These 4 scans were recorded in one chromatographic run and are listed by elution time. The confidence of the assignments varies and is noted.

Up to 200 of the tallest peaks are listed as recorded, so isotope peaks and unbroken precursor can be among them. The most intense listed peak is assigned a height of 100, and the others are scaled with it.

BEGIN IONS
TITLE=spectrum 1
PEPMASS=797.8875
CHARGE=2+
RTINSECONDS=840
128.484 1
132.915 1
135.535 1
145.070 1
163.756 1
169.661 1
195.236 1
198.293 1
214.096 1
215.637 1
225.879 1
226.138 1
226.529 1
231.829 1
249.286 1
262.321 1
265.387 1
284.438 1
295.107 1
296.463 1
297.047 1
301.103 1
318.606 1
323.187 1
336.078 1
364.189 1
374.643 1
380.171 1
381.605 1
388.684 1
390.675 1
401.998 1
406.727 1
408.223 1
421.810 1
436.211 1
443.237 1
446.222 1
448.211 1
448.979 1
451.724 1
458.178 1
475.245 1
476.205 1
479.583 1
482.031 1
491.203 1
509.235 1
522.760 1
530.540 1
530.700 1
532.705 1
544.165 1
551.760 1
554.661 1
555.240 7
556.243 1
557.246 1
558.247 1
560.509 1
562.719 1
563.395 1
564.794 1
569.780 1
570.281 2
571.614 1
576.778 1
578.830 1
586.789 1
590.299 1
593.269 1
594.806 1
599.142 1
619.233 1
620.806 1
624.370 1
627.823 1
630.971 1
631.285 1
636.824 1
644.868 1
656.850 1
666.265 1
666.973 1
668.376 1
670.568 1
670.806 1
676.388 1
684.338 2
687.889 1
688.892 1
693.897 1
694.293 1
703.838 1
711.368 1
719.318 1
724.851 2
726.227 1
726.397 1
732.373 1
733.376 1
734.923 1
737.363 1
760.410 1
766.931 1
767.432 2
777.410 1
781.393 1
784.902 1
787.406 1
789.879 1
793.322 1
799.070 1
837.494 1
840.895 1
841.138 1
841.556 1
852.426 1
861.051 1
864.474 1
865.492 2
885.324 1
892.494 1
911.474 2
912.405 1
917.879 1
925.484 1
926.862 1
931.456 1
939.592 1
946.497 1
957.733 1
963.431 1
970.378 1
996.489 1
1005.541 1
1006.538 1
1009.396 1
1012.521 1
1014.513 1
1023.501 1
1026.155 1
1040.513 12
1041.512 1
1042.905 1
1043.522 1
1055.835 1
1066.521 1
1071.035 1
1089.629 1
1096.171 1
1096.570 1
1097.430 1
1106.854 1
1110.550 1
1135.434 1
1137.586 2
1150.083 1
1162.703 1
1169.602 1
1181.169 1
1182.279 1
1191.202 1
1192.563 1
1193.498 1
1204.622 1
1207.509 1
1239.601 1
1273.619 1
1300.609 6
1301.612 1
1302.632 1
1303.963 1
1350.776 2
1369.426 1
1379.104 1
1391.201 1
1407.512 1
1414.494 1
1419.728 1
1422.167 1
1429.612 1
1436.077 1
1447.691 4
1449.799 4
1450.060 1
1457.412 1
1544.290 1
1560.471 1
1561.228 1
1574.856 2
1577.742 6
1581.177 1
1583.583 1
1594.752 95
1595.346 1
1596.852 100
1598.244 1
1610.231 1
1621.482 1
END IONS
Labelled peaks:
y4+	555.240
y4+ 13C	556.243
y5-H2O+	666.265
b6+	684.338
y11++	703.838
b8+	911.474
b9-NH3+	1023.501
b9+	1040.513
b9+ 13C	1041.512
b10+	1137.586
b11+	1300.609
b11+ 13C	1301.612
b12+	1447.691
p+	1594.752
Suggested sequence: TSTRTHNLEPYFE (probable)
PTMs: none | Theoretical neutral mass: 1593.7423 Da | Intensity explained: 46% | Bond coverage: 7 of 12 | Source protein: Keratin, type II cytoskeletal 1 (KRT1, P04264) | Specificity: one end was not made by the enzyme

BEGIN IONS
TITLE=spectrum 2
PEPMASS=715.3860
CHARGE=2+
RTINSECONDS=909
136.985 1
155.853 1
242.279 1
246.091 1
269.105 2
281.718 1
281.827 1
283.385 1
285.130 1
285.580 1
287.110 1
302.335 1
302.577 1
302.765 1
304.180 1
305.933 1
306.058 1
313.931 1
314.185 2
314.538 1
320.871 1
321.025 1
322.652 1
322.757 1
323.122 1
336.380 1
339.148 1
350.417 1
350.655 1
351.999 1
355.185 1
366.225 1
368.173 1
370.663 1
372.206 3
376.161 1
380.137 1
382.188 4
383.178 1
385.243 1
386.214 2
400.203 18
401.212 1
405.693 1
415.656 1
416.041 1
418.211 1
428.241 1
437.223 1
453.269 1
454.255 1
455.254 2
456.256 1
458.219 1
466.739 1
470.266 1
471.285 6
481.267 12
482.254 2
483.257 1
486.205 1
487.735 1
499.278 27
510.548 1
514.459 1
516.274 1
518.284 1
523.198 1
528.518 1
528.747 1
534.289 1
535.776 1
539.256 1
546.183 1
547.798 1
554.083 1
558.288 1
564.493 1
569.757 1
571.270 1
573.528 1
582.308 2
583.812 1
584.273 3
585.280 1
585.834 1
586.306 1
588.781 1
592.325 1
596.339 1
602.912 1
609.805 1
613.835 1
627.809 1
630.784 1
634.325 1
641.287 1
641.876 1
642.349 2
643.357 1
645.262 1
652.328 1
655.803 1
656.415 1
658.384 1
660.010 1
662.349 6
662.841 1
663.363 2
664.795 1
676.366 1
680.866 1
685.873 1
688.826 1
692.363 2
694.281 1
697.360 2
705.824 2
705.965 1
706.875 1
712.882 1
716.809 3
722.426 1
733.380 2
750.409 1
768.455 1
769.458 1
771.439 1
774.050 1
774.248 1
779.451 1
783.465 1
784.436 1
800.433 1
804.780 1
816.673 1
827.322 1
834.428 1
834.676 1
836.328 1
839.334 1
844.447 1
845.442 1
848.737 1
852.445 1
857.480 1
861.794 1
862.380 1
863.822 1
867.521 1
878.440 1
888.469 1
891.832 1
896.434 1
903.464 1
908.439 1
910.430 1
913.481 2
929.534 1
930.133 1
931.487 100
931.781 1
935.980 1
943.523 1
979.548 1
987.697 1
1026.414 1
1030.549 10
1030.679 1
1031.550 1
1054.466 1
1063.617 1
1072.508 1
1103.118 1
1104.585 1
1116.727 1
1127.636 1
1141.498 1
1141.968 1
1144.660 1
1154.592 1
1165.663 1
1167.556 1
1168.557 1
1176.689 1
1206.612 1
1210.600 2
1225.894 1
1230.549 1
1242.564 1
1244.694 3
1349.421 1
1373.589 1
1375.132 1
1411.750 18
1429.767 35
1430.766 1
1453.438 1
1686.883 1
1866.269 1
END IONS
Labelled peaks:
b5-NH3+	482.254
b5-NH3+ 13C	483.257
b5+	499.278
y4+	518.284
b6+	596.339
y12-H2O++	613.835
y6+	662.349
p-NH3++	706.875
y7+	733.380
b8-H2O+	750.409
y8+	834.428
y9-H2O+	913.481
y9+	931.487
y10+	1030.549
y10+ 13C	1031.550
y12+	1244.694
p+	1429.767
p+ 13C	1430.766
Suggested sequence: ANTLVPTAGSRLTE (probable)
PTMs: none | Theoretical neutral mass: 1428.7573 Da | Intensity explained: 55% | Bond coverage: 7 of 13 | Source protein: SCP2 domain-containing protein (dhs-28, Q21481) | Specificity: one end was not made by the enzyme

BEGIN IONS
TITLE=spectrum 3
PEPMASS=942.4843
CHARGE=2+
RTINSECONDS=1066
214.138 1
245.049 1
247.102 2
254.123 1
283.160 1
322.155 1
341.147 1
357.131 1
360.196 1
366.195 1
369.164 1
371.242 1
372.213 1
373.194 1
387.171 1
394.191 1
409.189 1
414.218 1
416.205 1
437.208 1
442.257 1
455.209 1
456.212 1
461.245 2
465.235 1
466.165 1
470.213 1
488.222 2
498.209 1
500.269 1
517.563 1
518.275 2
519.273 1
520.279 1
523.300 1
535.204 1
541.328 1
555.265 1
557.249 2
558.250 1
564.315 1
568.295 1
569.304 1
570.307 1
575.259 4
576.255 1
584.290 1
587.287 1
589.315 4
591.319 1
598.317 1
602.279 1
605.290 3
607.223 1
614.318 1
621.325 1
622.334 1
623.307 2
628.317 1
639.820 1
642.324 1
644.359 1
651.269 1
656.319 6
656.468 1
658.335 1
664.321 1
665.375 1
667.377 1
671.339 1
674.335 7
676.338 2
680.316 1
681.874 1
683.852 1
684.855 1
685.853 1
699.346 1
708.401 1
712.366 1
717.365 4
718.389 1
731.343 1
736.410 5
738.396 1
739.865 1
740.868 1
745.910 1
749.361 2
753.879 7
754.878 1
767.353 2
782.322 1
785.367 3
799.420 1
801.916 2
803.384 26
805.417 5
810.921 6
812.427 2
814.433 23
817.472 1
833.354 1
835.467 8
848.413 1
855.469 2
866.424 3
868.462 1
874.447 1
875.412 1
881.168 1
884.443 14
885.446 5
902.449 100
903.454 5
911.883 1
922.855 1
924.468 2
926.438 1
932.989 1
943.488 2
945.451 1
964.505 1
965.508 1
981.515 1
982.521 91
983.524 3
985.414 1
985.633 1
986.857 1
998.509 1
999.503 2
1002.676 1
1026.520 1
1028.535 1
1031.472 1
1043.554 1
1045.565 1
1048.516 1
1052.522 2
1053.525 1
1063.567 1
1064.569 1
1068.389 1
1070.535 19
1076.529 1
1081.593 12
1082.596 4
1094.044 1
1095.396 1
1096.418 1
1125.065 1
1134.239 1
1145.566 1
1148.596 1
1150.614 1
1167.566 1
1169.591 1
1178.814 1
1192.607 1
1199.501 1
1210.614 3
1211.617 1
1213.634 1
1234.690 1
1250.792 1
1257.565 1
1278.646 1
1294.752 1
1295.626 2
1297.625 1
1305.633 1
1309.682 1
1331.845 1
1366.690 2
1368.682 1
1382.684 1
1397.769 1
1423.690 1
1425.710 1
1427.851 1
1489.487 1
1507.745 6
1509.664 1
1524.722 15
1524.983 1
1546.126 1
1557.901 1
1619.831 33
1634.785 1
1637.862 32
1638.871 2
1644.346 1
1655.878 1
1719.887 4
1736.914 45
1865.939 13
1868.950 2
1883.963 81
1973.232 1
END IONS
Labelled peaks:
y5-H2O+	500.269
y5+	518.275
b5-H2O+	557.249
b5-H2O+ 13C	558.250
b5+	575.259
b11++	584.290
y6+	589.315
b12-NH3++	639.820
b6-H2O+	656.319
b6+	674.335
b13++	683.852
b14++	712.366
y7+	717.365
b15-H2O++	753.879
b7-H2O+	785.367
b7+	803.384
b16-NH3++	810.921
y8+	814.433
a8+	874.447
b8-H2O+	884.443
b8-H2O+ 13C	885.446
b8+	902.449
b8+ 13C	903.454
y10-H2O+	964.505
y10-H2O+ 13C	965.508
y10+	982.521
y10+ 13C	983.524
b9+	999.503
b10-H2O+	1052.522
b10-H2O+ 13C	1053.525
y11-H2O+	1063.567
y11-NH3+	1064.569
b10+	1070.535
y11+	1081.593
y11+ 13C	1082.596
y12-H2O+	1192.607
y12+	1210.614
y12+ 13C	1211.617
b12-NH3+	1278.646
b12+	1295.626
y13+	1309.682
b13+	1366.690
b14+	1423.690
b15-NH3+	1507.745
b16-H2O+	1619.831
b16+	1637.862
b16+ 13C	1638.871
b17-NH3+	1719.887
b17+	1736.914
p+	1883.963
Suggested sequence: (ac)-TDKTSVEVPAPQAGTIVE (favoured)

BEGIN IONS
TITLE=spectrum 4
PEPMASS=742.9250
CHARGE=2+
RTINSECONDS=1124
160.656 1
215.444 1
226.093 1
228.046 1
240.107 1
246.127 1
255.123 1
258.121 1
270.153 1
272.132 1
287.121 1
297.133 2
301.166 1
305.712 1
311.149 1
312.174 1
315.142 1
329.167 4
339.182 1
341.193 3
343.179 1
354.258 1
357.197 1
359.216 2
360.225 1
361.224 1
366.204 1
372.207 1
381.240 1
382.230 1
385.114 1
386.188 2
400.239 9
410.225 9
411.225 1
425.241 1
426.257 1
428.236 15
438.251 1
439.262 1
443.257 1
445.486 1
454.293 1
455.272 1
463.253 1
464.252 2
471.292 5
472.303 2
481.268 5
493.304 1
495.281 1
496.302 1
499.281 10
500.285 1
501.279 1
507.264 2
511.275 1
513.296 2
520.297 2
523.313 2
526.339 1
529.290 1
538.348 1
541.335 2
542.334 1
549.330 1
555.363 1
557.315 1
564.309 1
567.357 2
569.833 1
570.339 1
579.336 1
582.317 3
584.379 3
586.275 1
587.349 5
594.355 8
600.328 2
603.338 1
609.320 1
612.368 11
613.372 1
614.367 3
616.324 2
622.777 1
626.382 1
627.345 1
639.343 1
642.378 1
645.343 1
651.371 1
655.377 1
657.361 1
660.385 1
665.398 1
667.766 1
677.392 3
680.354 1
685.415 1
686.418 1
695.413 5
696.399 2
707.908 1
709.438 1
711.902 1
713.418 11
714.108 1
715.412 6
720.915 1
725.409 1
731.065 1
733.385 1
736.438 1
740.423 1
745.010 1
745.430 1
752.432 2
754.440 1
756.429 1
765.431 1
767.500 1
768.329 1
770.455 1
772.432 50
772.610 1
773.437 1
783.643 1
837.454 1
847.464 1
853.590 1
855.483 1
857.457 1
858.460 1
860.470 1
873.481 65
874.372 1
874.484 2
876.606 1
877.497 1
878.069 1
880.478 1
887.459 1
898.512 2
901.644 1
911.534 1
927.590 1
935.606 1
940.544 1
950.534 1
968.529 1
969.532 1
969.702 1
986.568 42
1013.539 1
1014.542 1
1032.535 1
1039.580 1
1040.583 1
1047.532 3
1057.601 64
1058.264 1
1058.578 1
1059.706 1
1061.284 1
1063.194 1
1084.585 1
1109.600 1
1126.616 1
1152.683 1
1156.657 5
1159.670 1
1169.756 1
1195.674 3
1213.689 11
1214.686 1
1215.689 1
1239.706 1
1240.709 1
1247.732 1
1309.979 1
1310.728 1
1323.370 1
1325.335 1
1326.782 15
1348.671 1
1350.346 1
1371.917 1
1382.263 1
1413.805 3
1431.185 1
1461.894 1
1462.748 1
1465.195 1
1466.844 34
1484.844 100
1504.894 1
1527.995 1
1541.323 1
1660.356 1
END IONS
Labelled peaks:
y8-H2O++	428.236
a6+	471.292
b6-H2O+	481.268
b6+	499.281
b6+ 13C	500.285
y10-H2O++	520.297
y11-H2O++	569.833
a7+	584.379
y5+	587.349
b7-H2O+	594.355
b7+	612.368
b7+ 13C	613.372
y13-NH3++	655.377
b8-H2O+	695.413
b8+	713.418
y6+	715.412
b9-H2O+	752.432
b9+	770.455
y7+	772.432
y7+ 13C	773.437
y8-H2O+	855.483
y8+	873.481
y8+ 13C	874.484
b10-H2O+	880.478
b10+	898.512
y9+	986.568
b11+	1013.539
b11+ 13C	1014.542
y10-H2O+	1039.580
y10-H2O+ 13C	1040.583
y10+	1057.601
b12-NH3+	1109.600
b12+	1126.616
y11+	1156.657
y12-H2O+	1195.674
y12+	1213.689
y12+ 13C	1214.686
y12+ 13C2	1215.689
b13+	1239.706
b13+ 13C	1240.709
b14+	1310.728
y13+	1326.782
y14+	1413.805
p+	1484.844
Suggested sequence: ASIGVALTGQDILAR (secure)
PTMs: none | Theoretical neutral mass: 1483.8358 Da | Intensity explained: 73% | Bond coverage: 14 of 14 | Source protein: ATP-dependent RNA helicase cgh-1 (cgh-1, Q95YF3) | Specificity: one end was not made by the enzyme

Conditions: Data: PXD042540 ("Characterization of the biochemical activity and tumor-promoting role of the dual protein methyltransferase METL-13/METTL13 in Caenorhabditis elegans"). Biological source: Caenorhabditis elegans. Mixed-stage worm extracts; EEF-1A enriched on strong cation exchange spin columns, gel band (~50 kDa) excised, in-gel chymotrypsin or Glu-C digestion, C18 desalting; nanoLC-MS/MS on Q Exactive or timsTOF Pro. Peptides were generated by digestion with Glu-C.